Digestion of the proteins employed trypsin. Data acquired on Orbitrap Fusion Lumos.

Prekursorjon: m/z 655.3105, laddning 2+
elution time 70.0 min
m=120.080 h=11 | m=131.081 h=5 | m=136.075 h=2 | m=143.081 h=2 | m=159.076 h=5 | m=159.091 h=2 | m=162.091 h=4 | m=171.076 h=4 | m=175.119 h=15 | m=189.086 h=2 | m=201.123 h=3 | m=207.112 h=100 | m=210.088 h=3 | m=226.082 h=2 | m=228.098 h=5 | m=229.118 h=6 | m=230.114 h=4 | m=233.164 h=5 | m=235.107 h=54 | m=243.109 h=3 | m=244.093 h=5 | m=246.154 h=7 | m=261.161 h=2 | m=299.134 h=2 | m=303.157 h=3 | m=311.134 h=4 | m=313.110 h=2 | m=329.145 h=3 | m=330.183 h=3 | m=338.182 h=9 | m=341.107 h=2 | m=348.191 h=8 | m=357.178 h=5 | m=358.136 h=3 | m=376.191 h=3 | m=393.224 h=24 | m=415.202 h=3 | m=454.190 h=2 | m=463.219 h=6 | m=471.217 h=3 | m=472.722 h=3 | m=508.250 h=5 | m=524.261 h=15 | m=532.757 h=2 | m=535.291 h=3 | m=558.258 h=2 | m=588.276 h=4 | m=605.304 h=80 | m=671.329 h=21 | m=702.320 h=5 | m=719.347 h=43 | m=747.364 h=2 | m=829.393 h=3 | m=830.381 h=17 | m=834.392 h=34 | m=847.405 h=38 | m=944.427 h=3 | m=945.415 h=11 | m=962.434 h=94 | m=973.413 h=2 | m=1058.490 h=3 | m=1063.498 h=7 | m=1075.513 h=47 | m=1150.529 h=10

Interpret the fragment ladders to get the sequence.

The 2+ precursor ion, m/z 655.3105, has neutral mass 1308.606 Da.

y ladder from the C-terminus, baseline water + proton = 19.018:
y1 175.119: +156.101 = R
y2 246.154: +71.035 = A
y3 393.224: +147.070 = F
y4 508.250: +115.026 = D
y5 605.304: +97.054 = P
y6 719.347: +114.043 = N
y7 847.405: +128.058 = Q
y8 962.434: +115.029 = D
y9 1075.513: +113.079 = L/I
From the final y ion to the full peptide (MH+): 234.10 = possibly A + Y, or F + S, or H + P (order not shown)

The b series is read from the N-terminus and starts from a proton (1.007):
b2 235.107: +234.100 = possibly A + Y, or F + S, or H + P (order not shown)
b3 348.191: +113.084 = L/I
b4 463.219: +115.028 = D

Reading, N- to C-terminus: <gap 234.100>LDQNPDFAR (unresolved stretches are given as masses). I and L are not distinguished.

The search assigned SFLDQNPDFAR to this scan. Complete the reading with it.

234.100 Da is SF, whose residues add up to 234.100.
The peptide's calculated mass is 1308.610 Da.

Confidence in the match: 99%
Fragment ions:
y1 175.119
y2 246.154
y3 393.224
y4 508.250
y5 605.304
y5^2 303.157
y6 719.347
y7 847.405
y8 962.434
y9 1075.513
b2 235.107
b3 348.191
b4 463.219
y5-17 588.276
y6-17 702.320
y7-18 829.393
y7-17 830.381
y7-18^2 415.202
y8-18 944.427
y9-17 1058.490
b3-18 330.183
a2 207.112
internal-LD-28 201.123
internal-LD 229.118
internal-FL-28 233.164
internal-QN 243.109
internal-DQ 244.093
internal-FL 261.161
internal-LDQ 357.178
internal-DQN 358.136
internal-LDQN 471.217
immonium F 120.080